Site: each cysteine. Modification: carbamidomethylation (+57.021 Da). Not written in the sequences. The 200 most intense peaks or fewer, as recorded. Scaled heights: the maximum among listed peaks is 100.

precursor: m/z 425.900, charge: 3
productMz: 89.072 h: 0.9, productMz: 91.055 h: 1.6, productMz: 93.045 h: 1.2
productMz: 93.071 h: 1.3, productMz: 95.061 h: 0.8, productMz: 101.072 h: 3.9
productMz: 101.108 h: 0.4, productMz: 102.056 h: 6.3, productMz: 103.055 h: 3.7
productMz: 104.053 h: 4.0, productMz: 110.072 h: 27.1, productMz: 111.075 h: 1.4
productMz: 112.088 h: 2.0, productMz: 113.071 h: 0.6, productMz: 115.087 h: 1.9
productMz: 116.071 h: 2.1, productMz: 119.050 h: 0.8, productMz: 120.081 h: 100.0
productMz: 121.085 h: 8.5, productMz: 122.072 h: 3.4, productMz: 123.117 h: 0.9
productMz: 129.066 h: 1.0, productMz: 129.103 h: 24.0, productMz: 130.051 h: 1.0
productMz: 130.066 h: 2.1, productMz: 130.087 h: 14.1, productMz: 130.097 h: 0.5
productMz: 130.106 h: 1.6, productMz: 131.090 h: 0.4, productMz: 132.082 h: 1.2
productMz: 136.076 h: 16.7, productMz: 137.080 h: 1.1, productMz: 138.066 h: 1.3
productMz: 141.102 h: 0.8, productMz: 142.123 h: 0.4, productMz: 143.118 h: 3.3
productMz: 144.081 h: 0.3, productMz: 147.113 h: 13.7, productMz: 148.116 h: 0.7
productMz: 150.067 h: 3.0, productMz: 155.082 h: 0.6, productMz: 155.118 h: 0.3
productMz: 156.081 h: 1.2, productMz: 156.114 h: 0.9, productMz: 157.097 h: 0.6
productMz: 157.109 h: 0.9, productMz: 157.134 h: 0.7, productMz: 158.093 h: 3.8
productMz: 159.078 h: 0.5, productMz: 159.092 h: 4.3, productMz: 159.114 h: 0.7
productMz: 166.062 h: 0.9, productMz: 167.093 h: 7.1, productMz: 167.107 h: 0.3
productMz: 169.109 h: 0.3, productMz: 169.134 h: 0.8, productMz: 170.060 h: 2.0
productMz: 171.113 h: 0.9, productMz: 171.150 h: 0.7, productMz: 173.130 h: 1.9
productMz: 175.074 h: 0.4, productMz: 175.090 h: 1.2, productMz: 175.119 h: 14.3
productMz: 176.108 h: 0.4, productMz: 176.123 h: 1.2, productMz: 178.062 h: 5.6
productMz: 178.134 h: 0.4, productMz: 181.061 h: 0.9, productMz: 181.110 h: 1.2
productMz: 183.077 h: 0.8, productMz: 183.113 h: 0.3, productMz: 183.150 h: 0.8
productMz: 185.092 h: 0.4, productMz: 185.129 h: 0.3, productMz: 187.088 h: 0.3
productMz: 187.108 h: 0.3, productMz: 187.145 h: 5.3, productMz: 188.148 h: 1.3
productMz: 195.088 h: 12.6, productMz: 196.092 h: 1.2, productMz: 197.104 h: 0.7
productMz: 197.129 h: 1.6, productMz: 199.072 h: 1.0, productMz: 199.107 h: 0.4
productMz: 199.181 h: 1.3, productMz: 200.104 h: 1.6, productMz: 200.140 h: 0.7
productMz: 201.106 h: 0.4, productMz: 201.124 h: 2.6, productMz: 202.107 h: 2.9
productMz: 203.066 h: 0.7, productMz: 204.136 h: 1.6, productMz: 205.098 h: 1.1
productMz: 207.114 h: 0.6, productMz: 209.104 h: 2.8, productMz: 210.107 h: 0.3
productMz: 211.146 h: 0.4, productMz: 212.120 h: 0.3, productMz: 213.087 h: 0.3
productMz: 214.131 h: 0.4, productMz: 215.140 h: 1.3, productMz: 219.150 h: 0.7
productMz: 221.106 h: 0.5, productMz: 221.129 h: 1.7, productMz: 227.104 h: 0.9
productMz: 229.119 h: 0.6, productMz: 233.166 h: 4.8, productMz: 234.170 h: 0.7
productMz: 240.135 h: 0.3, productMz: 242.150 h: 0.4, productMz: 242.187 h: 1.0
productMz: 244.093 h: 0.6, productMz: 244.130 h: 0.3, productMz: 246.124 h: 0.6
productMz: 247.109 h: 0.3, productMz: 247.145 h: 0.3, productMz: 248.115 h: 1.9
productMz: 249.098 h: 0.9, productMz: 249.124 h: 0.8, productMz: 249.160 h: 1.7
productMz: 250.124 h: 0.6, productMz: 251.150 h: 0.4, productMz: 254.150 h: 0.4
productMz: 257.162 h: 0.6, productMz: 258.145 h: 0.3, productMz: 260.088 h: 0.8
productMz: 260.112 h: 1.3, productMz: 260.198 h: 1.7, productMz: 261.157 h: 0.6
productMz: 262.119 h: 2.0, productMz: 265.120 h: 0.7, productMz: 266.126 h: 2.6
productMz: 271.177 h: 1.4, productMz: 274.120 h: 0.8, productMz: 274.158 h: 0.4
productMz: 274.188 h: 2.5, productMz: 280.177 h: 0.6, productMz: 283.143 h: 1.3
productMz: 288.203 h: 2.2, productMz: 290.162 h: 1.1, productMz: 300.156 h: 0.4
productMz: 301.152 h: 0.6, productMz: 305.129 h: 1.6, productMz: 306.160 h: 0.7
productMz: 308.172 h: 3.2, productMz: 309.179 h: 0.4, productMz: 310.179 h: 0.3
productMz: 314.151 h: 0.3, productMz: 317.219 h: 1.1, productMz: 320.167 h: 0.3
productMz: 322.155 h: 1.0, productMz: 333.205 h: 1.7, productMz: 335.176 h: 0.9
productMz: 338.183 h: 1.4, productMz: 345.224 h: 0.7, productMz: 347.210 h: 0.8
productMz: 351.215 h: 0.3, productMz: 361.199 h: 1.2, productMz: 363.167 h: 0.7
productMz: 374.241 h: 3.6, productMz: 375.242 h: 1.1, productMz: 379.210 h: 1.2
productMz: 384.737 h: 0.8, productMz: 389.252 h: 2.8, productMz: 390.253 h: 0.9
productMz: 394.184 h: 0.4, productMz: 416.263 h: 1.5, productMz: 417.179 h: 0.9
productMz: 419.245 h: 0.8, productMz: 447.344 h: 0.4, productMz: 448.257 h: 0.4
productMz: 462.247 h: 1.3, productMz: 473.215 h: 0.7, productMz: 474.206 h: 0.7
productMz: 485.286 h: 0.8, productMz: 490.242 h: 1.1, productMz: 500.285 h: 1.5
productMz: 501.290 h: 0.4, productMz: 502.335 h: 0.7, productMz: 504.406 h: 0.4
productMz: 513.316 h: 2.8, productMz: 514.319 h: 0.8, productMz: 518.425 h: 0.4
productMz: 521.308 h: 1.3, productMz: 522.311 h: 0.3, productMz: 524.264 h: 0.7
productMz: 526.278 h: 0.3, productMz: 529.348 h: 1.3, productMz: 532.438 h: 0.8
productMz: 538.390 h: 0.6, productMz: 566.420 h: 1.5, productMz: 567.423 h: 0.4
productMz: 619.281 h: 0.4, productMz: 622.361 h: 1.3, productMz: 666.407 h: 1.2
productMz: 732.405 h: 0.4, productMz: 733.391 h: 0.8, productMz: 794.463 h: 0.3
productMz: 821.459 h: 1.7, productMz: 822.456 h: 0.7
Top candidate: FLGHAQTFGGIK, near certain, 99%
Mods: none
Formula: C60H90N16O15
Monoisotopic mass: 1274.6772 Da
Bond coverage: 9 of 11
Protein's organism: Homo sapiens
Precursor neutral mass: 1274.678 Da
Annotated peaks:
120.081,imm(F)
110.072,imm(H)
129.103,y1-H2O
130.087,y1-NH3
147.113,y1
195.088,internal-GH
121.085,imm(F) iso1
167.093,internal-GH-CO
233.166,a2
101.072,imm(Q)
374.241,y4
143.118,internal-LG-CO
308.172,internal-LGH
209.104,internal-HA
266.126,internal-GHA
262.119,internal-FGG
260.198,y2
221.129,internal-TF-CO
821.459,y8
200.104,internal-AQ
111.075,imm(H) iso1
521.308,y5
283.143,internal-AQT-H2O
622.361,y6
196.092,internal-GH iso1
181.110,internal-HA-CO
379.210,internal-LGHA
205.098,internal-FG
375.242,y4 iso1
317.219,y3
242.187,y2-H2O
171.113,internal-LG
249.124,internal-TF
733.391,y7-NH3
148.116,y1 iso1
234.170,a2 iso1
159.114,y3++
363.167,internal-TFGG
822.456,y8 iso1
301.152,internal-AQT
261.157,b2
101.108,imm(K)
131.090,y1-NH3 iso1
201.106,internal-AQ iso1
732.405,y7-H2O
394.184,internal-GHAQ
309.179,internal-LGH iso1
526.278,b5
522.311,y5 iso1
210.107,internal-HA iso1

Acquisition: The sample is from Homo sapiens. Sample conditions: material: urinary exosomes. enzyme=trypsin. Precursor fragmentation: HCD.